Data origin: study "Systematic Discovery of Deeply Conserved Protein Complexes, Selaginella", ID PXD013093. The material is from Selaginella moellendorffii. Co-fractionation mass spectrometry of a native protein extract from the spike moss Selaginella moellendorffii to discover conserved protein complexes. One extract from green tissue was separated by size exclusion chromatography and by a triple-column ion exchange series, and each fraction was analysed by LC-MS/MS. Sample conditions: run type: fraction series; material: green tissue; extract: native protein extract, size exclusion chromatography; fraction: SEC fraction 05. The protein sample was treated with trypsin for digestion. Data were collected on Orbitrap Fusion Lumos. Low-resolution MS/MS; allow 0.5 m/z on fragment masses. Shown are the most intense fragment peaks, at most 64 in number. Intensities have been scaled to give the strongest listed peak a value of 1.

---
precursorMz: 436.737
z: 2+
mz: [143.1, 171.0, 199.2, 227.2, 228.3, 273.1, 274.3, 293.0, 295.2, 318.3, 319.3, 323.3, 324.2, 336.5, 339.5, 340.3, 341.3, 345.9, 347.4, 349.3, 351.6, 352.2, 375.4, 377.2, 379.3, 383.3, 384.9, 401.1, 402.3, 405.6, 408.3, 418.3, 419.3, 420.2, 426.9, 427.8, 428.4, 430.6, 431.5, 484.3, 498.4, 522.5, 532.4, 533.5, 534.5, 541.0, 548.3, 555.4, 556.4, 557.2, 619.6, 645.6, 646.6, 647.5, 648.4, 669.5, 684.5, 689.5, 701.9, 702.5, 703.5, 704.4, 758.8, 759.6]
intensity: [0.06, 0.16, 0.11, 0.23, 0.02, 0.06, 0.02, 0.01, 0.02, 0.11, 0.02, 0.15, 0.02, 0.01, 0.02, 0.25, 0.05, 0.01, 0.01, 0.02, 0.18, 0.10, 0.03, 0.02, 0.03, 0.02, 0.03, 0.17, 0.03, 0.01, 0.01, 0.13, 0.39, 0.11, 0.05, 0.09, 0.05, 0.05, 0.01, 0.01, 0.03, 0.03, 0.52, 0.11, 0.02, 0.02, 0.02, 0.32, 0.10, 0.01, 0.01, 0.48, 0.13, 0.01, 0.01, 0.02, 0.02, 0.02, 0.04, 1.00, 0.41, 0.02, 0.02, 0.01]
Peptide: GLFGFFGK
Posterior probability: 99%
Also possible: -
Modifications: none | Molecular formula: C45H61N9O9 | Matched intensity: 39% | Bond coverage: 4 of 7 | Precursor neutral mass: 871.459 Da | Order not shown by the fragments: G1-L2, F6-K8
Explained peaks: 702.5 [y_6+]; 703.5 [y_6+ isotope]; 555.4 [y_5+]; 351.6 [y_3+ or y_6++]; 171.0 [b_2+]; 318.3 [b_3+]; 556.4 [y_5+ isotope]; 427.8 [precursor-H2O++]; 375.4 [b_4+]; 498.4 [y_4+]; 522.5 [b_5+]